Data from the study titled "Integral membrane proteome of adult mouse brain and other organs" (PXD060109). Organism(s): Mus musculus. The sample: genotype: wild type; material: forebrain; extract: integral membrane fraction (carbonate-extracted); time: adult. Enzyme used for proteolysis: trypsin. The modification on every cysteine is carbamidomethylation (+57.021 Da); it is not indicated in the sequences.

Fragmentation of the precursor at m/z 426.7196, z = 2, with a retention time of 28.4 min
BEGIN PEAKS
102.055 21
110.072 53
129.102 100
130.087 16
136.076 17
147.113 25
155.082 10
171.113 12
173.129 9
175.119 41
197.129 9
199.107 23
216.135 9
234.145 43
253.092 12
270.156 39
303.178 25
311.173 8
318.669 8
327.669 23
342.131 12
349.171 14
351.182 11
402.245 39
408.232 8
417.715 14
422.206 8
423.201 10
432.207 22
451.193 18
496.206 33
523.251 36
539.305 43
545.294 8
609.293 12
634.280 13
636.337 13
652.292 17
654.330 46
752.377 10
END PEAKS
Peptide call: (fo)-AVDHVQR
Chance of being right: 80%
Measured neutral mass: 851.425 Da
Ions assigned:
y1 175.119
y2 303.178
y3 402.245
y4 539.305
y4²⁺ 270.156
y5 654.330
y5²⁺ 327.669
b2 199.107
b4 451.193
a2 171.113
a4 423.201
precursor-H2O²⁺ 417.715
internal DH 253.092
immonium H 110.072